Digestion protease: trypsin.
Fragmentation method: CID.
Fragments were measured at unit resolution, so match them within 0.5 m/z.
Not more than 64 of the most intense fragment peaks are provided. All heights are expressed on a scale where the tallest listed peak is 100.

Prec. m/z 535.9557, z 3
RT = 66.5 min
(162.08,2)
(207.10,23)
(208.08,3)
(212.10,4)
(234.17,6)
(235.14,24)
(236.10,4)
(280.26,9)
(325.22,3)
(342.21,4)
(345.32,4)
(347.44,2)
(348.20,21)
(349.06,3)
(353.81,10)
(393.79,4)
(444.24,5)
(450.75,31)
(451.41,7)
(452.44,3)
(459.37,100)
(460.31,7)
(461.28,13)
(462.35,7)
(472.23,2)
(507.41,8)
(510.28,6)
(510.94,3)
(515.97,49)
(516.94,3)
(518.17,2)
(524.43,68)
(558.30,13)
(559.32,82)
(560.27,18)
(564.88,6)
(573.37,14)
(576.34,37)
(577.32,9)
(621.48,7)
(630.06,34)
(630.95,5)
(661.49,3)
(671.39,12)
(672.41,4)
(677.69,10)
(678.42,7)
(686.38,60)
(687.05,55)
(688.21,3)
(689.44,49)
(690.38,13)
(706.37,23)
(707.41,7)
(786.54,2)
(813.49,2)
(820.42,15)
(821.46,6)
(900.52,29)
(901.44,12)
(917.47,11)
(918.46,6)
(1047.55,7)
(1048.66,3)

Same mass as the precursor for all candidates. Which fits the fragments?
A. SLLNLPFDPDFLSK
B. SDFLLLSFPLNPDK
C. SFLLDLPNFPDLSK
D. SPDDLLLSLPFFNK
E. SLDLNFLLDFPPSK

C, sequence SFLLDLPNFPDLSK. The counts of b and y ions that match are 6 for A, 6 for B, 22 for C, 0 for D and 3 for E.

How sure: near certain
Matched peaks: {"207.10": "a2", "234.17": "y2", "235.14": "b2", "280.26": "y5++", "348.20": "b3", "353.81": "y6++", "393.79": "b7++", "450.75": "b8++", "459.37": "y8++", "461.28": "b4", "515.97": "y9++", "524.43": "b9++", "558.30": "b5-H2O", "559.32": "y5", "560.27": "y5 13C", "576.34": "b5", "577.32": "b5 13C", "630.06": "y11++", "671.39": "b6-H2O", "672.41": "b6-H2O 13C", "686.38": "y12++", "687.05": "b12++", "689.44": "b6", "690.38": "b6 13C", "706.37": "y6", "707.41": "y6 13C", "786.54": "b7", "820.42": "y7", "821.46": "y7 13C", "900.52": "b8", "901.44": "b8 13C", "917.47": "y8", "918.46": "y8 13C", "1047.55": "b9", "1048.66": "b9 13C"}